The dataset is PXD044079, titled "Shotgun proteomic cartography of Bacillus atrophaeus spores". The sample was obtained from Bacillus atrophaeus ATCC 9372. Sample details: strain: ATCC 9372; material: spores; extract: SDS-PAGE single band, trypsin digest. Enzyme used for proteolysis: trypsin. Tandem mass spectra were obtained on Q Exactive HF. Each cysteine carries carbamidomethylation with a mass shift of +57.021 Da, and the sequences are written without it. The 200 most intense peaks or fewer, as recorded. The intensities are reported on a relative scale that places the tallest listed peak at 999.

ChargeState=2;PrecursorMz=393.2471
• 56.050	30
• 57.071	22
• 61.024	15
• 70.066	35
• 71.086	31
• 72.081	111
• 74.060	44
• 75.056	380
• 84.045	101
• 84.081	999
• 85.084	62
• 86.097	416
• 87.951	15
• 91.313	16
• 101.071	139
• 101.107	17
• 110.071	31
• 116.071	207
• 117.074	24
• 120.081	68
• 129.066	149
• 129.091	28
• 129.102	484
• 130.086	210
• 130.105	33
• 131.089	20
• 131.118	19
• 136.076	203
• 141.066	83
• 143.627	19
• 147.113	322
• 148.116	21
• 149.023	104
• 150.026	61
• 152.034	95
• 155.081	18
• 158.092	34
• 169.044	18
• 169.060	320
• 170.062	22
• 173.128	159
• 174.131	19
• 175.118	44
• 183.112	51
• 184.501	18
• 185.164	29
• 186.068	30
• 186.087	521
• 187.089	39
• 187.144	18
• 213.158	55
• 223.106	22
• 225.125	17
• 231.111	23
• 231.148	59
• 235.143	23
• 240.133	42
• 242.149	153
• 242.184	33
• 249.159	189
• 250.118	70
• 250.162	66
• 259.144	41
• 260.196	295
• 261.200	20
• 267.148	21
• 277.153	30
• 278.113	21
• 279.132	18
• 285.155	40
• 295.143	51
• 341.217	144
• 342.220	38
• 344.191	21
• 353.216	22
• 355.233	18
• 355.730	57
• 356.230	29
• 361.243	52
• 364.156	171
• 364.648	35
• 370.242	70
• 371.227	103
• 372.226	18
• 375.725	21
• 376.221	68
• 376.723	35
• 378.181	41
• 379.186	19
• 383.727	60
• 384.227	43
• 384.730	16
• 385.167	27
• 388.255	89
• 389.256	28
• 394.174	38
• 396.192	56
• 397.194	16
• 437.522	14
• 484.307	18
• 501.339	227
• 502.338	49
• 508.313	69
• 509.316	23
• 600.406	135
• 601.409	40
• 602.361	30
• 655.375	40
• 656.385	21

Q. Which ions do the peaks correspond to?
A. y1 +K (147.113) | y2 +L (260.196) | y3 +Q (388.255) | y4 +L (501.339) | y5 +V (600.406) | b2 +GQ (186.087) | b3 +V (285.155) | y1-H2O (129.102) | y1-NH3 (130.086) | y2-H2O (242.184) | y3-H2O (370.242) | y3-NH3 (371.227) | y4-NH3 (484.307) | b2-NH3 (169.060) | b3-H2O (267.148) | a2 (158.092) | int(QVL) (341.217) | int(LQL) (355.233) | V immonium (72.081) | Q-NH3 immonium (84.045) | K-NH3 immonium (84.081) | L/I immonium (86.097) | Q immonium (101.071) | K immonium (101.107) | K-NH3 immonium isotope (85.084) | y1-H2O isotope (130.105) | y1-NH3 isotope (131.089) | y1 isotope (148.116) | b2-NH3 isotope (170.062) | b2 isotope (187.089) | y2 isotope (261.200) | int(QVL) isotope (342.220) | y3 isotope (389.256) | y4 isotope (502.338) | y5 isotope (601.409)

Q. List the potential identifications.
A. {"GQVLQLK": "confident, 99%"}

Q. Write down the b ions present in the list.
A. b2 and b3.